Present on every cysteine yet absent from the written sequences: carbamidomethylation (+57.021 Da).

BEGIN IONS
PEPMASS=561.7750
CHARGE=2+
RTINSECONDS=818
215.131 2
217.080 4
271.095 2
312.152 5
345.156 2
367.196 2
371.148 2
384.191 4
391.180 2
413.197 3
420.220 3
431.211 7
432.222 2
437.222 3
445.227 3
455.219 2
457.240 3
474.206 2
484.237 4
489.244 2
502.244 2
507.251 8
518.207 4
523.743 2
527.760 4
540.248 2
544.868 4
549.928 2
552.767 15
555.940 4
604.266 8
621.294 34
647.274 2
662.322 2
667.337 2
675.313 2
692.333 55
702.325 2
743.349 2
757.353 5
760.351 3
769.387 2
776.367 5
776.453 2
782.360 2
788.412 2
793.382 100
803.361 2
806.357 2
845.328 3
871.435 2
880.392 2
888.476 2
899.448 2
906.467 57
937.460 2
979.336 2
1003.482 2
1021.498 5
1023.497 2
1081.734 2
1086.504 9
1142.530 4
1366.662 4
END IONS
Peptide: TN[Deamidated]LTANSCIK
Conf.: secure
Lower-ranked matches: none close
Mods: deamidation on N2 | Formula: C45H79N13O18S | Share of listed intensity explained: 75% | Bonds covered: 7 of 9 | Taxon: Periconia digitata | Stretches of unproven order: C8-K10
Identified fragments:
m/z 420.220: y3
m/z 507.251: y4
m/z 621.294: y5
m/z 692.333: y6
m/z 793.382: y7
m/z 906.467: y8
m/z 1021.498: y9
m/z 217.080: b2
m/z 431.211: b4
m/z 502.244: b5
m/z 489.244: y4-H2O
m/z 604.266: y5-NH3
m/z 675.313: y6-NH3
m/z 776.367: y7-NH3
m/z 888.476: y8-H2O
m/z 445.227: y8-NH3 2+
m/z 1003.482: y9-H2O
m/z 312.152: b3-H2O
m/z 413.197: b4-H2O
m/z 484.237: b5-H2O
m/z 845.328: b8-H2O
m/z 552.767: prec-H2O 2+

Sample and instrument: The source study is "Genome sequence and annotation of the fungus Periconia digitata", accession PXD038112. Source species: Periconia digitata. Proteomic data were generated to support genome annotation of the fungus Periconia digitata, grown in several liquid media. Mycelium proteins were extracted sequentially with different buffers and analysed by LC-MS/MS. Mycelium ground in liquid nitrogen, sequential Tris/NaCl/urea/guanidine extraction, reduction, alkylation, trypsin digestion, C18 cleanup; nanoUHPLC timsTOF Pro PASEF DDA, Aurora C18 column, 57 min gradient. Conditions of this sample: strain: Y3 (CNCM I-4278); material: mycelium. Proteins were digested with trypsin. Instrument used: timsTOF Pro.